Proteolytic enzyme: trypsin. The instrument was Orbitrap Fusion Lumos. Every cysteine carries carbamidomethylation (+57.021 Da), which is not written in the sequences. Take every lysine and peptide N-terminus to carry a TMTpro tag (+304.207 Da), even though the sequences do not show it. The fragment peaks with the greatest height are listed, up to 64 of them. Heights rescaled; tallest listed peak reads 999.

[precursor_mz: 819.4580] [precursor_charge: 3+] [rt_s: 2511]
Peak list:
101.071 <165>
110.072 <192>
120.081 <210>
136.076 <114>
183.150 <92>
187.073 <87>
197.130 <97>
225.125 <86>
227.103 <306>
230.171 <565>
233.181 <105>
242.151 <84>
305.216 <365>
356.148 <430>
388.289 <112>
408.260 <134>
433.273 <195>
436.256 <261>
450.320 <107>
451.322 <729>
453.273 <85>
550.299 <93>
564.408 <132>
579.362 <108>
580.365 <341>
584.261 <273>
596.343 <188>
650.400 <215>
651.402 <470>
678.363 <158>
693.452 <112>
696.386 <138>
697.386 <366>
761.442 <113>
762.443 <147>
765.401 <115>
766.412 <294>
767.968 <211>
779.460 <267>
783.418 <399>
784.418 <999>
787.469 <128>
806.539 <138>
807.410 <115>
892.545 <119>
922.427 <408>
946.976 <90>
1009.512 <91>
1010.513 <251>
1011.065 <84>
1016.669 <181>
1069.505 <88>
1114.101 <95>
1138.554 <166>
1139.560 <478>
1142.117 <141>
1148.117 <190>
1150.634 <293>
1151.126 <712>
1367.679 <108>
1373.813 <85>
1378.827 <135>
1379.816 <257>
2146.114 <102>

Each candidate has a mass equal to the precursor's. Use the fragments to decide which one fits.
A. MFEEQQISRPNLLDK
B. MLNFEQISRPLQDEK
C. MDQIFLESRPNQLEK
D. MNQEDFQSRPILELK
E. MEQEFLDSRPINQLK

Final answer: D, MNQEDFQSRPILELK.

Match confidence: near certain
Assignments: 101.071 = Imm-Q | 120.081 = Imm-F | 305.216 = tag ion | 408.260 = a1 | 436.256 = b1 | 451.322 = y1 | 453.273 = int. PILE | 550.299 = b2 | 564.408 = y2 | 678.363 = b3 | 693.452 = y3 | 767.968 = y10^2 | 806.539 = y4 | 807.410 = b4 | 922.427 = b5 | 946.976 = b13^2 | 1011.065 = y14^2 | 1016.669 = y6 | 1069.505 = b6
Probably co-isolated: QYTSPEEIDAQLQAEK [z=3] - 580.365 = y2 | 596.343 = b2 | 651.402 = y3 | 697.386 = b3 | 779.460 = y4 | 784.418 = b4 | 892.545 = y5 | 1010.513 = b6 | 1139.560 = b7 | 1367.679 = b9